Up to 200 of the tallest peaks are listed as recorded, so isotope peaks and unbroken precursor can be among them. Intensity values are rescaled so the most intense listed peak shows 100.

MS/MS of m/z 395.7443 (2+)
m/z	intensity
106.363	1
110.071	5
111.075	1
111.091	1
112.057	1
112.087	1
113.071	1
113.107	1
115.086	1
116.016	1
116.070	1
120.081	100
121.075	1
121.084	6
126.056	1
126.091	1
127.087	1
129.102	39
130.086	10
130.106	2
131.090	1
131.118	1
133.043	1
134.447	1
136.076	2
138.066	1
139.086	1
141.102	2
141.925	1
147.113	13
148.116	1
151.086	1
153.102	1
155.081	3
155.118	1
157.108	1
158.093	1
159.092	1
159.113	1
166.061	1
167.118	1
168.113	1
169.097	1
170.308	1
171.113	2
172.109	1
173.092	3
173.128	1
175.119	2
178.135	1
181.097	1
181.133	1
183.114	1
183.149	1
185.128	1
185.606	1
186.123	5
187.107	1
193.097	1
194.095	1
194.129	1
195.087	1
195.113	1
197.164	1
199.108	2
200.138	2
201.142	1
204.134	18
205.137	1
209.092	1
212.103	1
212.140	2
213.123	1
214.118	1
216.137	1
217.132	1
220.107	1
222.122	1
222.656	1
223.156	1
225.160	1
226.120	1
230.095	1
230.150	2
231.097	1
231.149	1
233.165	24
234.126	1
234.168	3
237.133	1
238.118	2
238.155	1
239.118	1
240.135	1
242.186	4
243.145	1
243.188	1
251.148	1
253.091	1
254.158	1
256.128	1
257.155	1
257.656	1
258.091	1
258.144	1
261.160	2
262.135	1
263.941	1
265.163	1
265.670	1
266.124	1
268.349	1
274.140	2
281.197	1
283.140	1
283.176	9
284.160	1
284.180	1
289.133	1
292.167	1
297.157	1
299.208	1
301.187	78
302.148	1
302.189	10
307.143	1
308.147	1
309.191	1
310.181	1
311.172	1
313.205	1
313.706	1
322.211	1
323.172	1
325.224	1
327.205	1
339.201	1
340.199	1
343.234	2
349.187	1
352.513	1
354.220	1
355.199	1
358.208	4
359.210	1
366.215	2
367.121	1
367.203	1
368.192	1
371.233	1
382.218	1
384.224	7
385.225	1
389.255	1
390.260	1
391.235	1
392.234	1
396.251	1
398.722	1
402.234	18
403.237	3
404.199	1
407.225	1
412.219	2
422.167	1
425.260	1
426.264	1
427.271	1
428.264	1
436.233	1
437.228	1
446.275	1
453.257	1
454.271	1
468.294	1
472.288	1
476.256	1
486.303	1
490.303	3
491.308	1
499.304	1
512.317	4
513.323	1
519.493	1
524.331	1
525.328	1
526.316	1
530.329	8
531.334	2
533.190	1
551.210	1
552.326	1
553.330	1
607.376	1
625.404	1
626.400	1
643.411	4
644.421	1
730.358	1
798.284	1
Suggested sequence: FLKTPGK
P(correct): 99%
PTMs: none | Theoretical neutral mass: 789.4749 Da | Precursor error: -1.0 ppm | Order taken from the database: none
Identified fragments: y(1) (147.113), y(2) (204.134), y(3) (301.187), y(4) (402.234), y(5) (530.329), y(5)++ (265.670), y(6) (643.411), y(6)++ (322.211), b(2) (261.160), b(3) (389.255), b(4) (490.303), y(1)-H2O (129.102), y(1)-NH3 (130.086), y(2)-H2O (186.123), y(2)-NH3 (187.107), y(3)-H2O (283.176), y(3)-NH3 (284.160), y(4)-H2O (384.224), y(5)-H2O (512.317), y(5)-NH3++ (257.155), y(6)-H2O (625.404), y(6)-H2O++ (313.205), b(4)-H2O (472.288), a(2) (233.165), internal-PG-CO (127.087), internal-PG (155.081), internal-TP-CO (171.113), internal-TP-H2O (181.097), internal-TP (199.108), internal-KT-H2O (212.140), internal-KT (230.150), internal-TPG-H2O (238.118), internal-LK (242.186), internal-TPG (256.128), internal-KTP-H2O (309.191), internal-LKT-H2O (325.224), internal-KTP (327.205), internal-LKT (343.234), immonium F (120.081), immonium F isotope (121.084), y(1)-H2O isotope (130.106), y(1)-NH3 isotope (131.090), y(1) isotope (148.116), y(2) isotope (205.137), a(2) isotope (234.168), internal-LK isotope (243.188), y(5)-NH3++ isotope (257.656), y(3)-H2O isotope (284.180), y(3) isotope (302.189), y(6)-H2O++ isotope (313.706), y(4)-H2O isotope (385.225), b(3) isotope (390.260), y(4) isotope (403.237), b(4) isotope (491.308), y(5)-H2O isotope (513.323), y(5) isotope (531.334), y(6) isotope (644.421)

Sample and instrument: The sample: run type: standard. The method of fragmentation was HCD. The peptides are synthetic standards.